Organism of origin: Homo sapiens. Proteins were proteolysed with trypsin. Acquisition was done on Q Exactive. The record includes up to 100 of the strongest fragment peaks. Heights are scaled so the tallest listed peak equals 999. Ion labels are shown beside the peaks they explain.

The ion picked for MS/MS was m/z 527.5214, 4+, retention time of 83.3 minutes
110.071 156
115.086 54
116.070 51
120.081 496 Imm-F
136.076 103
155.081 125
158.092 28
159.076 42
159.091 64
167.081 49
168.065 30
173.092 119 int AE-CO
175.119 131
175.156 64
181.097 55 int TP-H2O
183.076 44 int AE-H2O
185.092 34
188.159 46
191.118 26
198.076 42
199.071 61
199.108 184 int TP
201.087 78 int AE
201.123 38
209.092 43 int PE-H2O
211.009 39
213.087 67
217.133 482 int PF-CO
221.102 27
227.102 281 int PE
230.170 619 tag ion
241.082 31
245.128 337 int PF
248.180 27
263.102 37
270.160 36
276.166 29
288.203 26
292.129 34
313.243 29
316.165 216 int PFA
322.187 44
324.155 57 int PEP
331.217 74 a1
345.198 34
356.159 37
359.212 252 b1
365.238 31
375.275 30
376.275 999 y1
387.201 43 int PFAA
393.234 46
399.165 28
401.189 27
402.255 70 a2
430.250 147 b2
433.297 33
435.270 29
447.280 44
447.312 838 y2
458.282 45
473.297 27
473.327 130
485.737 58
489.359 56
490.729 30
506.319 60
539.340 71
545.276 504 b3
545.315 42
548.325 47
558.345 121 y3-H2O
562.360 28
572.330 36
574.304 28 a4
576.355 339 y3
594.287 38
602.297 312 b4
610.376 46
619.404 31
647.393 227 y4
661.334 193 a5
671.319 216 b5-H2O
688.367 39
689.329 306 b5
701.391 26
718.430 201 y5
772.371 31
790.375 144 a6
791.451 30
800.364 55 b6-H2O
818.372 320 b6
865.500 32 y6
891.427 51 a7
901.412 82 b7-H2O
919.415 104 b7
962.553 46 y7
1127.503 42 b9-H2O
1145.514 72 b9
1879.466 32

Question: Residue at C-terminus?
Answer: The residue is lysine (K).

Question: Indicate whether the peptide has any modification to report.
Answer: Yes, the peptide has a TMT 6/10/11-plex tag on the N-terminus and a TMT 6/10/11-plex tag on K16.

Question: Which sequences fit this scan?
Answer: [+229.1629]-EADGSETPEPFAAEAK[+229.1629] [99%]

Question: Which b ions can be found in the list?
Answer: b1, b2, b3, b4, b5, b6, b7 and b9.

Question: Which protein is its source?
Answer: Staphylococcal nuclease domain-containing protein 1 (SND1, Q7KZF4), residues 234 to 249.

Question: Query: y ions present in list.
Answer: y1, y2, y3, y4, y5, y6 and y7.

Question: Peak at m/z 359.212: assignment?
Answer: The peak at m/z 359.212 is the ion b1, which here means the first residue (E), charge 1+.